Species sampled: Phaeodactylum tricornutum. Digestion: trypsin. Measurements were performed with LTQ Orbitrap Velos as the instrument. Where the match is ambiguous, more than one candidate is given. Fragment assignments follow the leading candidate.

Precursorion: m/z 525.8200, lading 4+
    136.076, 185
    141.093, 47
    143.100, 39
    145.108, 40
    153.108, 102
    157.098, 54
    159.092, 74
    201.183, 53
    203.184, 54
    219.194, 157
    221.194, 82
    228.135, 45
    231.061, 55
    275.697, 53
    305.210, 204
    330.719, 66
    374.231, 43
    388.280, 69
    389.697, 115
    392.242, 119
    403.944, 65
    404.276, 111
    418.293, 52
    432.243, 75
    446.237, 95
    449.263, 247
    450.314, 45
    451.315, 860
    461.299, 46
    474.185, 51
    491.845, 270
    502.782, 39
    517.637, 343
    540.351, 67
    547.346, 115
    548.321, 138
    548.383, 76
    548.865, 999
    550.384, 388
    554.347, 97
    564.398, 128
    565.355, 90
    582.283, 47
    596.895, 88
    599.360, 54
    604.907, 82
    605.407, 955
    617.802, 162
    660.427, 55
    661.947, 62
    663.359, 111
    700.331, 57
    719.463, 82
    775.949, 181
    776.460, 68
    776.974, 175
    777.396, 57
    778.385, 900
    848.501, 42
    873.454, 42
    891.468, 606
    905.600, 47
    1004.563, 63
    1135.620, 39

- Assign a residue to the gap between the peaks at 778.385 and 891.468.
  Peak-to-peak difference 113.083; matches leucine or isoleucine (L/I), residue mass 113.084.

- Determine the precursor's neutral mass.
  Take the m/z, subtract 1.00728, multiply what remains by 4, and you get 2099.251 Da.

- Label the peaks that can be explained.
  - y1, 451.315
- y2, 550.384
- y2^2+, 275.697
- y3^2+, 491.845
- y4^2+, 548.865
- y5^2+, 605.407
- y5^3+, 403.944
- y6^2+, 661.947
- y7^2+, 719.463
- y8^2+, 776.974
- b1, 392.242
- b2, 449.263
- b4, 663.359
- b5, 778.385
- b6, 891.468
- b9^2+, 775.949
- y4-NH3^2+, 540.351
- y5-NH3^2+, 596.895
- b6-H2O, 873.454
- int GV, 157.098
- int LN, 228.135
- int DD, 231.061
- int NK[iTRAQ8plex], 547.346
- int LNK[iTRAQ8plex], 660.427
- tag ion, 305.210

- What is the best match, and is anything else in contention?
  [iTRAQ8plex]-SGVDDILNK[iTRAQ8plex]VK[iTRAQ8plex], probability 90%

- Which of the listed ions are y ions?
  y1, y2, y3, y4, y5, y6, y7 and y8.

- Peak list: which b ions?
  b1, b2, b4, b5, b6 and b9.